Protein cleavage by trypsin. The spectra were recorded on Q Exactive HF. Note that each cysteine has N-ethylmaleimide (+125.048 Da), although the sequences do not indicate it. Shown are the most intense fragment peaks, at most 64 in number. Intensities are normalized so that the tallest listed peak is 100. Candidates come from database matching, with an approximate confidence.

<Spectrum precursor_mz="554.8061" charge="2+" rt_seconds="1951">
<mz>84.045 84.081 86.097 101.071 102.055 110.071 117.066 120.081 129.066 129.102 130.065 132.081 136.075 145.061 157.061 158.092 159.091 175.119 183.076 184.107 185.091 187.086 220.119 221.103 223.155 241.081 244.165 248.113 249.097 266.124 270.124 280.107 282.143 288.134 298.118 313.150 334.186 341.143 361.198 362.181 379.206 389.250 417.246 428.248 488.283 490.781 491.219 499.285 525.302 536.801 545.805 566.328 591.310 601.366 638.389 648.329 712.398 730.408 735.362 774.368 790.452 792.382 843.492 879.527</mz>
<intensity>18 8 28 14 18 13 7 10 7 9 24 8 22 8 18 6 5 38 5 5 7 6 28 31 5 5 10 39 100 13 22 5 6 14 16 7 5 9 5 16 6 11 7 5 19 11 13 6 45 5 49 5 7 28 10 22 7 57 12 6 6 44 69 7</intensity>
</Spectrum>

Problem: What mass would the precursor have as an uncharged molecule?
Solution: A neutral mass of 1107.598 Da follows from (m/z − 1.00728) × 2.

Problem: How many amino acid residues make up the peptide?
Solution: Residues: 9.

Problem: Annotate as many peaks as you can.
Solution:
mz,ion
175.119,y1
417.246,y3
488.283,y4
601.366,y5
730.408,y6
843.492,y7
490.781,y8²⁺
266.124,b2
379.206,b3
158.092,y1-NH3
712.398,y6-H2O
248.113,b2-H2O
249.097,b2-NH3
361.198,b3-H2O
362.181,b3-NH3
101.071,a1
545.805,p-H2O²⁺
84.045,imm E-H2O
86.097,imm L/I
102.055,imm E
110.071,imm H

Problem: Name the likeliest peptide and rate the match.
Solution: QHIELALER
Probability correct: 90%
Probable co-eluting peptide: EWGSGSDTLR, 2+, precursor 554.26. Ions: y3 389.250, y5 591.310, y6 648.329, y7 735.362, y8 792.382